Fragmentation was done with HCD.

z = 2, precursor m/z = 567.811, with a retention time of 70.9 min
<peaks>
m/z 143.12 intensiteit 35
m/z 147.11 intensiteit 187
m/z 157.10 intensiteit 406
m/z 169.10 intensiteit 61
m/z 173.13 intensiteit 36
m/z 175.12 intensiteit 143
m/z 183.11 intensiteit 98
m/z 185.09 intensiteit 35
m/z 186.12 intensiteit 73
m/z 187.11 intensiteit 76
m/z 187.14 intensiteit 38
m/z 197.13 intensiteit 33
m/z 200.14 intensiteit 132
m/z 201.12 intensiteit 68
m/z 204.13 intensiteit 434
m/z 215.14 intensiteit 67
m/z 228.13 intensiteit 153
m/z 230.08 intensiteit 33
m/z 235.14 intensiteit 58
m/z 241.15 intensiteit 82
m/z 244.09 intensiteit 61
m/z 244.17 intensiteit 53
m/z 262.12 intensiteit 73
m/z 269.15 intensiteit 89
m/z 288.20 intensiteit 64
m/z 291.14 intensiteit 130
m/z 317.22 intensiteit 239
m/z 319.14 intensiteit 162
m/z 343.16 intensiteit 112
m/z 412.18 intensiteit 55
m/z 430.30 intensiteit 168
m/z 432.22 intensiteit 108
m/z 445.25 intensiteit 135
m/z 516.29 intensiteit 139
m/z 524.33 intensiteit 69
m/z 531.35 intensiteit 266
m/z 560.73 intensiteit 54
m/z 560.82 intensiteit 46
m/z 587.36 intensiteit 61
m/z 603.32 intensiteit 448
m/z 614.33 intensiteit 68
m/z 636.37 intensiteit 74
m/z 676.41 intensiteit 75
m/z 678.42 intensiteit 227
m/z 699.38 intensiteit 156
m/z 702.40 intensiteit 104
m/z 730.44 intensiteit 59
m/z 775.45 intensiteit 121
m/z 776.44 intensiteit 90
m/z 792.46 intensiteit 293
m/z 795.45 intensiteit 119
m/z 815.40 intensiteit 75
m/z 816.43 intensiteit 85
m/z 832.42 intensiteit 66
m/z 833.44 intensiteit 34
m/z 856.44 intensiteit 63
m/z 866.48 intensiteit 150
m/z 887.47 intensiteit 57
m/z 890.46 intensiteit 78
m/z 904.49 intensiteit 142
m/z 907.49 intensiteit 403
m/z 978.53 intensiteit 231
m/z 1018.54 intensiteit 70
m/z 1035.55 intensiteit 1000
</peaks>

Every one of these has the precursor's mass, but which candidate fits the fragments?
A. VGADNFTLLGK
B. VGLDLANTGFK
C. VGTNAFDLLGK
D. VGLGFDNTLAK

A - VGADNFTLLGK.

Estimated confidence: confident, 99%
Peak labels: 147.11 y1, 157.10 b2, 186.12 y2-H2O, 187.11 y2-NH3, 187.14 TL-CO internal, 197.13 TL-H2O internal, 200.14 a3, 204.13 y2, 215.14 TL internal, 228.13 b3, 230.08 DN internal, 244.09 GAD internal, 262.12 NF internal, 317.22 y3, 343.16 b4, 430.30 y4, 531.35 y5, 678.42 y6, 792.46 y7, 890.46 y8-NH3, 907.49 y8, 978.53 y9, 1035.55 y10